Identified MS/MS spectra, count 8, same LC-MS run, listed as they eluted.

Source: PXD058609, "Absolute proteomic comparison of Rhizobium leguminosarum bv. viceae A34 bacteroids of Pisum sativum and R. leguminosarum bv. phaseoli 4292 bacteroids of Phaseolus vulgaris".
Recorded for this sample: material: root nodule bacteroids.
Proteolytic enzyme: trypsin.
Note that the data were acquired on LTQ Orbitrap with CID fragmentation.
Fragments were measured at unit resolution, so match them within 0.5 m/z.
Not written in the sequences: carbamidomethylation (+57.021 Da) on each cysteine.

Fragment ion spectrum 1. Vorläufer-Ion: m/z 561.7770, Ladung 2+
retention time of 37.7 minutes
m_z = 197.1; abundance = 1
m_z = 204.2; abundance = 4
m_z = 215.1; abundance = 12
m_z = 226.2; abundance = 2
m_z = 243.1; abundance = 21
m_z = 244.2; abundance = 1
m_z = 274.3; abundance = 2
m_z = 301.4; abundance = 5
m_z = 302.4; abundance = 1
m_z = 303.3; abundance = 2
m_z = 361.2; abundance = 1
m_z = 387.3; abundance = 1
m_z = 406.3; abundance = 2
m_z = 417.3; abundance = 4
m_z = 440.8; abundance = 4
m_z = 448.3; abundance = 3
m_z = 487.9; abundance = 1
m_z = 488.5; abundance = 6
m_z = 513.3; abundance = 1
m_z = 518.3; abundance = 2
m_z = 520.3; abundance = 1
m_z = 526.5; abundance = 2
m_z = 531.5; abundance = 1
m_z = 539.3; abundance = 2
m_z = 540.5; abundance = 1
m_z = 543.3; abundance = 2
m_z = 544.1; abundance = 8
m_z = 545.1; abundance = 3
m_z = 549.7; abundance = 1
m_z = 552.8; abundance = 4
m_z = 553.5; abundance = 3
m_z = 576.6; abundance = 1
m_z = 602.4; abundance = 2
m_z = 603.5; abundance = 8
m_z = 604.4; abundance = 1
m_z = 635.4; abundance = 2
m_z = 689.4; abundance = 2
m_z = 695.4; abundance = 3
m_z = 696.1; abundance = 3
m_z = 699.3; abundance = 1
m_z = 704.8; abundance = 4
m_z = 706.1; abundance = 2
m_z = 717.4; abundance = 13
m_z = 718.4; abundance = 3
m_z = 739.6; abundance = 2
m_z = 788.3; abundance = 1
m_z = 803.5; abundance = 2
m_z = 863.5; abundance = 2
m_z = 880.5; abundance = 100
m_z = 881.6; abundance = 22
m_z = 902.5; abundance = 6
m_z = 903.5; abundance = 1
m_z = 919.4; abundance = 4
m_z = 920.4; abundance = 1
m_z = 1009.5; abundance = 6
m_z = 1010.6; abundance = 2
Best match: IEYNDANVGK
Match confidence: almost certain
Other candidates: n/a
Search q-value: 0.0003 | Precursor neutral mass: 1121.539 Da
Peak labels:
204.2  y2
215.1  a2
243.1  b2
303.3  y3
417.3  y4
440.8  y8(2+)
552.8  parent-H2O(2+)
603.5  y6
604.4  y6 13C
635.4  b5
717.4  y7
718.4  y7 13C
880.5  y8
881.6  y8 13C
902.5  b8-NH3
903.5  b8-NH3 13C
919.4  b8
920.4  b8 13C
1009.5  y9
1010.6  y9 13C

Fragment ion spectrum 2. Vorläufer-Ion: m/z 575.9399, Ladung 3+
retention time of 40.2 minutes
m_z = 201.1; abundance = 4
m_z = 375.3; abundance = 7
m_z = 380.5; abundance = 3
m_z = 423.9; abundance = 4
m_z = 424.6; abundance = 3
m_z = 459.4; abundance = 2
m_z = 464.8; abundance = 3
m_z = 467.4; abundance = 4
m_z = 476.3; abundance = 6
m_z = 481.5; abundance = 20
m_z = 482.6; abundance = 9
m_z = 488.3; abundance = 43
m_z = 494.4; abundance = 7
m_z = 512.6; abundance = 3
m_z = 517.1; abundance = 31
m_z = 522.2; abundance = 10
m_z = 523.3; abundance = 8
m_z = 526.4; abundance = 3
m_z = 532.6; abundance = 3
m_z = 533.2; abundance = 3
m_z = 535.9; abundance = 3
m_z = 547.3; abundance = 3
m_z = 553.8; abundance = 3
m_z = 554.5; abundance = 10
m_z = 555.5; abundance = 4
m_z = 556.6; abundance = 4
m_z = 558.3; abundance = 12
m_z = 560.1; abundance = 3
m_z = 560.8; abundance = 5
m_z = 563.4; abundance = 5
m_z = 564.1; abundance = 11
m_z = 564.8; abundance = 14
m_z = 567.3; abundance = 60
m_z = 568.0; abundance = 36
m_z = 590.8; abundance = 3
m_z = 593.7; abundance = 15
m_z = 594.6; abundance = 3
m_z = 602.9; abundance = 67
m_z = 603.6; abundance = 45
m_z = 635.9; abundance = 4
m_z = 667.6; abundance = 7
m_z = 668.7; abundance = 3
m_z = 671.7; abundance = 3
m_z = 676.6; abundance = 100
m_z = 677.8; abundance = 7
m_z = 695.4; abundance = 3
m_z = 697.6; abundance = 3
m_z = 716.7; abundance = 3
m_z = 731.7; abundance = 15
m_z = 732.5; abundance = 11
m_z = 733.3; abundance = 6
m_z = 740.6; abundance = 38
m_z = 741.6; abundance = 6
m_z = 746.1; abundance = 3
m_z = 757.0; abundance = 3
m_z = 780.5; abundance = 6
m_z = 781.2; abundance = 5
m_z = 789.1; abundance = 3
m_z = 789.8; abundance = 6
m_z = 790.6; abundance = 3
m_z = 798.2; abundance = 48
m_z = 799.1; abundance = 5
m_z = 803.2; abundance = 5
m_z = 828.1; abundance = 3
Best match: MDQFATADNTSAAARR
Match confidence: almost certain
Other candidates: n/a
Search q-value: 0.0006 | Precursor neutral mass: 1724.798 Da
Peak labels:
375.3  b3
423.9  y8(2+)
481.5  y9(2+)
517.1  y10(2+)
522.2  b4
558.3  y11-H2O(2+)
567.3  y11(2+)
602.9  y12(2+)
676.6  y13(2+)
731.7  y14-H2O(2+)
732.5  y7
733.3  y7 13C
740.6  y14(2+)
798.2  y15(2+)

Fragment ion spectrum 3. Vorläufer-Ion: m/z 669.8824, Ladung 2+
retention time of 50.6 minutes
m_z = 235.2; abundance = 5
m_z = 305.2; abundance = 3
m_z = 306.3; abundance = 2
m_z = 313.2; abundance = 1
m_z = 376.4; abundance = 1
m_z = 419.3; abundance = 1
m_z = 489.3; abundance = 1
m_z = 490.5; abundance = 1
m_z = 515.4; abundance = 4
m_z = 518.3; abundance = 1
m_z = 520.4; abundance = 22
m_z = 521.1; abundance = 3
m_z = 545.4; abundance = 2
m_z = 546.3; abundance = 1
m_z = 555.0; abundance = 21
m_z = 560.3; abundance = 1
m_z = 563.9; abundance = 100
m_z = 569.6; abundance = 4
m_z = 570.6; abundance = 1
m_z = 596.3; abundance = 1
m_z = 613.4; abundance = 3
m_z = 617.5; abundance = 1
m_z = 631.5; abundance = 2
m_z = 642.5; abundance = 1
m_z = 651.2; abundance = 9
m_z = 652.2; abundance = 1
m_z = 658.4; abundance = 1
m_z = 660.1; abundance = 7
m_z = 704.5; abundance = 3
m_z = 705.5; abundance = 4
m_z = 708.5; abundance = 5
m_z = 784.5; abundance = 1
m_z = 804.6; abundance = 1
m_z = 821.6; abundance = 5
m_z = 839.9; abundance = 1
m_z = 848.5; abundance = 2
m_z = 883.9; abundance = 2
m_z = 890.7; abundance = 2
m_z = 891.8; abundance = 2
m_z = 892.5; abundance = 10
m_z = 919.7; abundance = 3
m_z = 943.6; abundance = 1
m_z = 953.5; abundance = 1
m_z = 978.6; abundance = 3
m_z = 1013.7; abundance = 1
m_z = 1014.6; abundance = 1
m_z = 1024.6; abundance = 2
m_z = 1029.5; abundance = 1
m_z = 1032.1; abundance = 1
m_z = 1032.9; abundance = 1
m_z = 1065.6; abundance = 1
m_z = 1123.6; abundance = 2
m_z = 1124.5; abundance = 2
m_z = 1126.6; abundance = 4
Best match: LVPHALYNVNAK
Match confidence: almost certain
Other candidates: n/a
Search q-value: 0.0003 | Precursor neutral mass: 1337.750 Da
Peak labels:
515.4  y9(2+)
555.0  y10-H2O(2+)
563.9  y10(2+)
708.5  y6
821.6  y7
892.5  y8
1126.6  y10

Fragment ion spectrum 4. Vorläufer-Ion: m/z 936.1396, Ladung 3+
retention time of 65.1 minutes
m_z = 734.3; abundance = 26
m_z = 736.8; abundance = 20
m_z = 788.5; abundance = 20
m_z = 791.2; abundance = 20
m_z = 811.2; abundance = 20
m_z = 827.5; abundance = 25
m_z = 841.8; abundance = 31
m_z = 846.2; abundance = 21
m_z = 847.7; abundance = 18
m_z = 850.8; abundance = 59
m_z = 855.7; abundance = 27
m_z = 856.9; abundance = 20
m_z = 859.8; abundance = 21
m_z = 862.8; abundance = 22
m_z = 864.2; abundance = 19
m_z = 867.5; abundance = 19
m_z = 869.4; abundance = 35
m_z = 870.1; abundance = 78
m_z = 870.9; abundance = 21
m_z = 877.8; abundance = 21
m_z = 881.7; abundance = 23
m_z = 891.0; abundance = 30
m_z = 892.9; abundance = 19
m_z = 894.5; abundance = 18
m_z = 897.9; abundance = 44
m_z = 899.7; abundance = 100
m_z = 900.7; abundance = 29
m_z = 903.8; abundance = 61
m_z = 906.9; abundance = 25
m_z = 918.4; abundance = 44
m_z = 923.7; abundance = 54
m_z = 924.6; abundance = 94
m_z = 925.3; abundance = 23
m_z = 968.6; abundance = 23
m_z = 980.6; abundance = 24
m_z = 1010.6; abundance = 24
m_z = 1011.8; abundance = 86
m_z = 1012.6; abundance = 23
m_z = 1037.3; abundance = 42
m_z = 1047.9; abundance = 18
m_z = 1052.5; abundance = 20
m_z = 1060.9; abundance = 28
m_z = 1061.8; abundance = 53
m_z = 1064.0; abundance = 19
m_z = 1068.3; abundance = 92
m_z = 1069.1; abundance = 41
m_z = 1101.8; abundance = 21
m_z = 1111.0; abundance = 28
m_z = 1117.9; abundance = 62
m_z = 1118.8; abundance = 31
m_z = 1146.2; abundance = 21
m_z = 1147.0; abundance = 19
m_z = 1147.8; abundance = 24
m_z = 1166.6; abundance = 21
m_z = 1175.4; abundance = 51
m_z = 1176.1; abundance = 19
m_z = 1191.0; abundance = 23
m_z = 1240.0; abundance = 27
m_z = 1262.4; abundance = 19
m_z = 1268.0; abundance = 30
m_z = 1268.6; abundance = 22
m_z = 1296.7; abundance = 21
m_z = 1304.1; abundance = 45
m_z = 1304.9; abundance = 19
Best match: AEAGEDVLSHPHSEEEEILFAQIKK
Match confidence: almost certain
Other candidates: n/a
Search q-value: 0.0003 | Precursor neutral mass: 2805.397 Da
Peak labels:
734.3  y6
847.7  y7
850.8  y14(2+)
899.7  y15(2+)
923.7  b17(2+)
980.6  b18(2+)
1011.8  y17(2+)
1037.3  b19(2+)
1068.3  y18(2+)
1117.9  y19(2+)
1146.2  b21(2+)
1175.4  y20(2+)
1304.1  y23(2+)

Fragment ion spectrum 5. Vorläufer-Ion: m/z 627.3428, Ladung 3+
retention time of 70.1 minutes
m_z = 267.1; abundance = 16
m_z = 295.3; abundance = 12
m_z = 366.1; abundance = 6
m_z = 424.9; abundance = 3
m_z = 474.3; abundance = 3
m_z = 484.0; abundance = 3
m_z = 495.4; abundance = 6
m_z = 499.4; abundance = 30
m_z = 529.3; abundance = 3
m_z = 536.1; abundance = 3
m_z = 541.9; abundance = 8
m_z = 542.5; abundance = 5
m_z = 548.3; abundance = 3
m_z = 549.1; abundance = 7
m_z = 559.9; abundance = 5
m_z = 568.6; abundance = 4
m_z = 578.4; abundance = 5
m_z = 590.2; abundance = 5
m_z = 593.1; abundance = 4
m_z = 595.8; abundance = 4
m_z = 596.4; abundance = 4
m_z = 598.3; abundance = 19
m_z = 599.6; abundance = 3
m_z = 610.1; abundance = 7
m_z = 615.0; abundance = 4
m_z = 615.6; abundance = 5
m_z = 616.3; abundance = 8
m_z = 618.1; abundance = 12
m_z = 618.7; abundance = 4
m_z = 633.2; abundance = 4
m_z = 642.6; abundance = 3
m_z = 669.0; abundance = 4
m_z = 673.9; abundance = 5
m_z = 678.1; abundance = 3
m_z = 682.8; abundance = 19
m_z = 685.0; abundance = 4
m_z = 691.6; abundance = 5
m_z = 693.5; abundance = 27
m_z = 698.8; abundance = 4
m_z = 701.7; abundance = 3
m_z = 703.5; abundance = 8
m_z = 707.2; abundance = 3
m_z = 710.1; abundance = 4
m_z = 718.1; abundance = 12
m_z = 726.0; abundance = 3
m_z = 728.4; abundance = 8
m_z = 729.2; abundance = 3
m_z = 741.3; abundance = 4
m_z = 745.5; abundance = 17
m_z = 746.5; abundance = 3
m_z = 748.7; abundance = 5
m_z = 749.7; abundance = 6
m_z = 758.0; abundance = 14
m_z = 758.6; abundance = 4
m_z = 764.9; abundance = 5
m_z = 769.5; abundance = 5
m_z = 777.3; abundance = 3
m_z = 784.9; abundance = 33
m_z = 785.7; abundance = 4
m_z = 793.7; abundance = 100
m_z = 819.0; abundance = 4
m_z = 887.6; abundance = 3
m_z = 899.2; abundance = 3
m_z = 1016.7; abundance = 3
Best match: FFAELNKNGNFVPVVGK
Match confidence: highly likely
Other candidates: n/a
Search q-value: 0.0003 | Precursor neutral mass: 1879.007 Da
Peak labels:
267.1  a2
295.3  b2
366.1  b3
495.4  b4
499.4  y5
598.3  y6
682.8  b12-H2O(2+) or b12-NH3(2+)
693.5  y13(2+)
745.5  y7
746.5  y7 13C
758.0  y14(2+)
784.9  y15-H2O(2+) or y15-NH3(2+)
793.7  y15(2+)

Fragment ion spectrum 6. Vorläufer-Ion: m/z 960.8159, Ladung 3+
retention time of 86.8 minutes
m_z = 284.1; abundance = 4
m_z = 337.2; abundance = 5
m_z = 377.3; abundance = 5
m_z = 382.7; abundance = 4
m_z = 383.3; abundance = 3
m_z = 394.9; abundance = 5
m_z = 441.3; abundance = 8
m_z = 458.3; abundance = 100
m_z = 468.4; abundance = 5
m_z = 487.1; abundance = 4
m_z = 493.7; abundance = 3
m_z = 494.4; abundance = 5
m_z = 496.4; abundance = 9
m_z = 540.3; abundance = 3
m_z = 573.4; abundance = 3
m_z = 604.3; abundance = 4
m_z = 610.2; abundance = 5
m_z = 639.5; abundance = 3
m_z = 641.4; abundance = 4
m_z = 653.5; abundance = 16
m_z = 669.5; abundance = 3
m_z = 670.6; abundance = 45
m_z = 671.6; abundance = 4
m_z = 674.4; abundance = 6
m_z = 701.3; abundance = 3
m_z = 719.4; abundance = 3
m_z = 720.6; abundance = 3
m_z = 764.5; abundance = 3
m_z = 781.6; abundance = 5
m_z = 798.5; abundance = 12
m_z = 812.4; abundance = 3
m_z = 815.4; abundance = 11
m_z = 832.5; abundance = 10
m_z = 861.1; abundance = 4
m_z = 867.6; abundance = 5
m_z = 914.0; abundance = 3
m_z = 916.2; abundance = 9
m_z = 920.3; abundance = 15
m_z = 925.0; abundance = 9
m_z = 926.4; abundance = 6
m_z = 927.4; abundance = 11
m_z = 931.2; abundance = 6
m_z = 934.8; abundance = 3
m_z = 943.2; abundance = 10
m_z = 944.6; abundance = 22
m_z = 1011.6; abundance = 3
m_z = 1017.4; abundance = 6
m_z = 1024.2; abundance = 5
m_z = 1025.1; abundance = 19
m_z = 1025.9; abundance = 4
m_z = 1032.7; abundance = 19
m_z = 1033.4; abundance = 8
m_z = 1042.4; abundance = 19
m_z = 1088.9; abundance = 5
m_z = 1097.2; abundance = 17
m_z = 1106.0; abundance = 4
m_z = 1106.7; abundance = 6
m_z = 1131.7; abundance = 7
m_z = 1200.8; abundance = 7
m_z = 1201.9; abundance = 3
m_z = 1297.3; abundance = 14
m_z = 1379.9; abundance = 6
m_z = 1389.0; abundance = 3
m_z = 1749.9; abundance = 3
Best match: MAQMNQQPLGTGPFTFVAYQPDAVIR
Match confidence: almost certain
Other candidates: n/a
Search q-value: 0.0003 | Precursor neutral mass: 2879.426 Da
Peak labels:
441.3  y4-NH3
458.3  y4
573.4  y5
653.5  y6-NH3
670.6  y6
671.6  y6 13C
798.5  y7
812.4  y14(2+)
815.4  b7-NH3
832.5  b7
916.2  b17-H2O(2+)
920.3  y17(2+)
925.0  b17(2+)
944.6  y8-NH3
1025.1  y19(2+)
1032.7  y9
1042.4  b9 or b19(2+)
1097.2  b20-H2O(2+)
1106.0  b20(2+)
1131.7  y10
1200.8  b11
1201.9  b11 13C
1297.3  b24(2+)
1379.9  y12
1749.9  b16

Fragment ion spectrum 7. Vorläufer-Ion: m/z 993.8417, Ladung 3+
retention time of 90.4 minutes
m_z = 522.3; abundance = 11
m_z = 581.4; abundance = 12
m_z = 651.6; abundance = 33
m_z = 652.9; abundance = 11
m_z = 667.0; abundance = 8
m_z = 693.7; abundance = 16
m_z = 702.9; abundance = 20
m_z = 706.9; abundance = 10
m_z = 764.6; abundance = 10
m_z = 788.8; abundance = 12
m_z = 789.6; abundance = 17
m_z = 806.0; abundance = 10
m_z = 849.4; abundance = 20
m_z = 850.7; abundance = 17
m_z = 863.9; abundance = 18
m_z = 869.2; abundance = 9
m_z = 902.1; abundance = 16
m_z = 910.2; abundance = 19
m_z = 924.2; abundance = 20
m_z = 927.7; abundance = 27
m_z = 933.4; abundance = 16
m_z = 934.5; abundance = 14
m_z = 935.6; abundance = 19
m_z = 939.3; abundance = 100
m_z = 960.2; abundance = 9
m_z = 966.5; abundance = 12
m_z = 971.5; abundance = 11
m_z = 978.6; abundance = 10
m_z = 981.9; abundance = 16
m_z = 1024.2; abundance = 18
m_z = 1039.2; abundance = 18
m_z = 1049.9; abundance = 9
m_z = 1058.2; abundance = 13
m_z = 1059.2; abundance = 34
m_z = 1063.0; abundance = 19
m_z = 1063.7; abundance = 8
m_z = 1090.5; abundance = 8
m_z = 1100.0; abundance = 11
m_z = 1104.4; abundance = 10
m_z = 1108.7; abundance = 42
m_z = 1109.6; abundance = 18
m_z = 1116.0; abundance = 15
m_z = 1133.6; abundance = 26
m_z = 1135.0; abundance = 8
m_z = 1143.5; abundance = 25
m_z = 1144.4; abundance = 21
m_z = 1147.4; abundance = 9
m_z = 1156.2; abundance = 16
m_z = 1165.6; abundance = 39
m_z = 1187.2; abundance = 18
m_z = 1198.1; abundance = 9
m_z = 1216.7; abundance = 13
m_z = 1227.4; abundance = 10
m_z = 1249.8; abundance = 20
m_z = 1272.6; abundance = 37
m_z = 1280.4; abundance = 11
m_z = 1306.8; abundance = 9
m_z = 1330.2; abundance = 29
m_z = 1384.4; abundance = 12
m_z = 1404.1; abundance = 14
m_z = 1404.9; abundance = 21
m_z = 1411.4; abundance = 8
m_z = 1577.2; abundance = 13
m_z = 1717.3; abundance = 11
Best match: TIDGGIGHNLPQEAPQAFAQAVIDVDRF
Match confidence: highly likely
Other candidates: n/a
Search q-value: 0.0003 | Precursor neutral mass: 2978.503 Da
Peak labels:
651.6  y5
667.0  b13(2+)
693.7  b14-H2O(2+)
764.6  y6
850.7  b17(2+)
863.9  y7
924.2  b18(2+)
939.3  b27(3+)
978.6  b10
1059.2  b21(2+)
1063.0  y9
1100.0  b22-H2O(2+)
1108.7  b22(2+)
1165.6  b23(2+)
1272.6  b25(2+)
1404.1  b14
1577.2  y14

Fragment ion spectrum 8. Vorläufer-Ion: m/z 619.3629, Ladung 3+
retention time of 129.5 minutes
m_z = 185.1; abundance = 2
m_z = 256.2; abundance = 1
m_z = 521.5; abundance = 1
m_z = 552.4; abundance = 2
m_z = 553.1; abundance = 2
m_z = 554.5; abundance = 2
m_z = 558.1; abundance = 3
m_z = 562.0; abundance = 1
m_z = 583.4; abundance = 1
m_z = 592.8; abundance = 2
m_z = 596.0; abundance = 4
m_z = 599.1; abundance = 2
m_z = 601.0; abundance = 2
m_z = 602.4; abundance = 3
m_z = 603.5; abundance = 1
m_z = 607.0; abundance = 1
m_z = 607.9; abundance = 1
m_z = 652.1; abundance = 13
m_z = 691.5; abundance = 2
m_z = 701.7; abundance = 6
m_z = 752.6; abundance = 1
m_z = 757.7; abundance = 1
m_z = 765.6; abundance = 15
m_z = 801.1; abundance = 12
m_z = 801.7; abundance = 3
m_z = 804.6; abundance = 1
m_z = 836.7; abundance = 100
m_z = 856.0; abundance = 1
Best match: ALAAQVVVDGKLVANPYK
Match confidence: almost certain
Other candidates: n/a
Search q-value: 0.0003 | Precursor neutral mass: 1855.067 Da
Peak labels:
554.5  b6
558.1  y16(3+)
596.0  y17(3+)
602.4  y11(2+)
652.1  y12(2+)
701.7  y13(2+)
801.1  y15(2+)
836.7  y16(2+)